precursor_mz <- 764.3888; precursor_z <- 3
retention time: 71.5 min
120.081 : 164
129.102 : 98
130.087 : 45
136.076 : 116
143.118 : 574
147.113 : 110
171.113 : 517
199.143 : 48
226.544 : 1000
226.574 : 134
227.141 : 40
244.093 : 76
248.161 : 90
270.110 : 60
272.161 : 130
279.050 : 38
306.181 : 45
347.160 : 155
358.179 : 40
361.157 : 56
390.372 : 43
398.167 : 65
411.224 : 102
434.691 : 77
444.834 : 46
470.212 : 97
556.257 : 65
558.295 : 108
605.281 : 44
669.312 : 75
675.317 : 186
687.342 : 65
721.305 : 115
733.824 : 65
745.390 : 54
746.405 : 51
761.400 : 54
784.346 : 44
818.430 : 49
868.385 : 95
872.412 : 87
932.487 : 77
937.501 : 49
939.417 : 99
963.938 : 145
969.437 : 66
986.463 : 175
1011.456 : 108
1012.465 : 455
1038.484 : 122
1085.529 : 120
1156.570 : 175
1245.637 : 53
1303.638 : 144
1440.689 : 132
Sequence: IDQAVDQYLAELNPSRTETK, 0.90
Molecular formula: C98H159N27O36
Calculated mass: 2290.1441 Da
Precursor mass error: +0.2 ppm
Intensity explained: 10%
Backbone bonds with an ion: 6 of 19
Order not fixed by the main ion series: I1-Q7, Y8-L9, A10-L12, P14-E18
Marked peaks:
- 129.102: y1-H2O
- 130.087: y1-NH3
- 136.076: imm(Y)
- 147.113: y1
- 248.161: y2
- 761.400: y13++
- 818.430: y7
- 932.487: y8
- 1245.637: y11

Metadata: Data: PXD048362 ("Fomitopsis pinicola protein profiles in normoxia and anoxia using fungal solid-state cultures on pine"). Biological source: Fomitopsis pinicola. Proteolysis was carried out with trypsin. Mass spectrometer: Orbitrap Exploris 480.